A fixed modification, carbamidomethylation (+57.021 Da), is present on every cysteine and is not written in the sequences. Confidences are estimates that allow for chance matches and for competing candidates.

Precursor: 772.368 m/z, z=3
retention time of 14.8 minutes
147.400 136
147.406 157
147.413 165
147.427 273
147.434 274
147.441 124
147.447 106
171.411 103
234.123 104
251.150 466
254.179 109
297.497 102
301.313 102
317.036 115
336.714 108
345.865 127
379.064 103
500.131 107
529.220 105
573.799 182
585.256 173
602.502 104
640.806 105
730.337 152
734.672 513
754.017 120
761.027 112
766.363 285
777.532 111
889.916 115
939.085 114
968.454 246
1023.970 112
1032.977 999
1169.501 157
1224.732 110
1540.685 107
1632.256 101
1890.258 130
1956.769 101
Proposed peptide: IHEGTHTLEKPYECKQCGK (0.60)
Matched peaks: 1032.977 [y17++], 734.672 [y18+++], 251.150 [b2], 766.363 [precursor-H2O+++], 968.454 [y16++], 573.799 [b10++], 585.256 [y9++], 1169.501 [y9], 1023.970 [y17-H2O++]

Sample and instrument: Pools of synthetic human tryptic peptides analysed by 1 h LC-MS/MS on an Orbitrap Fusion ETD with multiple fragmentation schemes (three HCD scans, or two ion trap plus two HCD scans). MS2 fragmentation method: HCD. Material: synthetic peptides.